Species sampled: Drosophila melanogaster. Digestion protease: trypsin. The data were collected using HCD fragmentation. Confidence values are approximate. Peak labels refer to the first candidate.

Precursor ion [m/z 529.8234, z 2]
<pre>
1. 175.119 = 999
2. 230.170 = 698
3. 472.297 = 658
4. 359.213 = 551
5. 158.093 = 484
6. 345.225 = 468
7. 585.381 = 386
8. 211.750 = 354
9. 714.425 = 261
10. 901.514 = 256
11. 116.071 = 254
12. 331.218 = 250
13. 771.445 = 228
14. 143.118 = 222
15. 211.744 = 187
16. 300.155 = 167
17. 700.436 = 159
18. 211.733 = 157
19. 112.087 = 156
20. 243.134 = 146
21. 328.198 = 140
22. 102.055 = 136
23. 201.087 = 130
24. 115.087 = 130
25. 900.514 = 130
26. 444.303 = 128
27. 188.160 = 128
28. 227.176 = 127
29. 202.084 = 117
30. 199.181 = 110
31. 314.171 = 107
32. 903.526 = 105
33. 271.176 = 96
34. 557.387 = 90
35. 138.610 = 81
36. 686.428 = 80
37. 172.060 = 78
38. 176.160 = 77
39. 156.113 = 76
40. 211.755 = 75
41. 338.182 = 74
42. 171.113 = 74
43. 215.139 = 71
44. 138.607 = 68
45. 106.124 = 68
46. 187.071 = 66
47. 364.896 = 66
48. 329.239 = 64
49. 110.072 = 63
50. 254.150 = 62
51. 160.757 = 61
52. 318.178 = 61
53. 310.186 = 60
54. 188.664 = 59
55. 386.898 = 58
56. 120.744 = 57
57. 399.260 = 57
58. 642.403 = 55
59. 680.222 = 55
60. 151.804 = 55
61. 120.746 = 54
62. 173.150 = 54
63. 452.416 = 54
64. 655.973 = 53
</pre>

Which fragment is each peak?
175.119 -> y1 +R, 345.225 -> y3 +GL, 700.436 -> y6 +LLE, 359.213 -> b1 +[TMT6plex]-E, 472.297 -> b2 +L, 585.381 -> b3 +L, 714.425 -> b4 +E, 771.445 -> b5 +G, 158.093 -> y1-NH3, 271.176 -> y2-NH3, 328.198 -> y3-NH3, 331.218 -> a1, 444.303 -> a2, 557.387 -> a3, 686.428 -> a4, 143.118 -> internal GL-CO, 171.113 -> internal GL, 187.071 -> internal EG, 199.181 -> internal LL-CO, 215.139 -> internal LE-CO, 227.176 -> internal LL, 243.134 -> internal LE, 300.155 -> internal LEG, 102.055 -> E immonium, 112.087 -> R-NH3 immonium, 230.170 -> cleaved tag

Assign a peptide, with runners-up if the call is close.
[TMT6plex]-ELLEGLR (90%)

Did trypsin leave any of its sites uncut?
No.